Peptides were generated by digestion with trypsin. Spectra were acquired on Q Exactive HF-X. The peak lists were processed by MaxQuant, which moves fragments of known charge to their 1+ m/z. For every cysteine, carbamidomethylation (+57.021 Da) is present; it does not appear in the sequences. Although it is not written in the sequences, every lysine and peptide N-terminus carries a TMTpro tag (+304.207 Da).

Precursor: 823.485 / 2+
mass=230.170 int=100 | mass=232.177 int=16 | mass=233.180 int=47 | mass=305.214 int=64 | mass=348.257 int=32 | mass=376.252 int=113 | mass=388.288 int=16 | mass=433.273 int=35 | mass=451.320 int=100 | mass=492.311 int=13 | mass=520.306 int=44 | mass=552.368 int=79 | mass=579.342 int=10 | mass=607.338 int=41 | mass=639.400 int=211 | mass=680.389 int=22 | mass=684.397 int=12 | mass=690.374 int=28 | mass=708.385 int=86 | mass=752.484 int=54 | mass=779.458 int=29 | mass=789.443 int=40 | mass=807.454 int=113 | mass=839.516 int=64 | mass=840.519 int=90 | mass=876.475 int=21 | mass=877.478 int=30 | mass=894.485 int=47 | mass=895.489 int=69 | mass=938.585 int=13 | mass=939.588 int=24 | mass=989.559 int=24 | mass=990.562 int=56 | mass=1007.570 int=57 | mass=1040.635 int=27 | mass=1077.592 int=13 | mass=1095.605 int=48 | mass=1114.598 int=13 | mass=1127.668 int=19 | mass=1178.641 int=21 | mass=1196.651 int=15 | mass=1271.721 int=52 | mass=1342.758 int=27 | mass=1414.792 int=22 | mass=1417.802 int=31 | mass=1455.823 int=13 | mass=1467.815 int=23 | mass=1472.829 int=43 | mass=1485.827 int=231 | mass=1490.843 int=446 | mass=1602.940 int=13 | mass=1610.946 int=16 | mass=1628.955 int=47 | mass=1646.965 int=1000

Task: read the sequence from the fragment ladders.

In neutral form, the 2+ precursor at m/z 823.485 has a mass of 1644.955 Da.

Start at 19.018 (water plus a proton) and follow the y series from the C-terminus:
y1 451.320: +432.302 = K(+304.21)
y2 552.368: +101.048 = T
y3 639.400: +87.032 = S
y4 752.484: +113.084 = L/I
y5 839.516: +87.032 = S
y6 938.585: +99.069 = V
From the last y ion up to MH+: 707.38 = an unread stretch

b ladder, read from the N-terminal end, beginning with a proton (1.007):
b1 376.252: +375.245 = A with the terminal +304.21
b2 433.273: +57.021 = G
b3 520.306: +87.033 = S
b4 607.338: +87.032 = S
b5 708.385: +101.047 = T
b6 807.454: +99.069 = V
b7 894.485: +87.031 = S
b8 1007.570: +113.085 = L/I
From the final b ion to the whole peptide (MH+ minus water): 620.38 = an unread stretch

Sequence matched: AGSSTVSISTK (theoretical mass 1644.954 Da). These steps cannot tell L from I.

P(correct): 99%
Interpreted peaks:
305.214,cleaved tag
348.257,a1
376.252,b1
433.273,b2
451.320,y1
492.311,a3
520.306,b3
552.368,y2
579.342,a4
607.338,b4
639.400,y3
680.389,a5
690.374,b5-H2O
708.385,b5
752.484,y4
779.458,a6
789.443,b6-H2O
807.454,b6
839.516,y5
876.475,b7-H2O
894.485,b7
938.585,y6
989.559,b8-H2O
1007.570,b8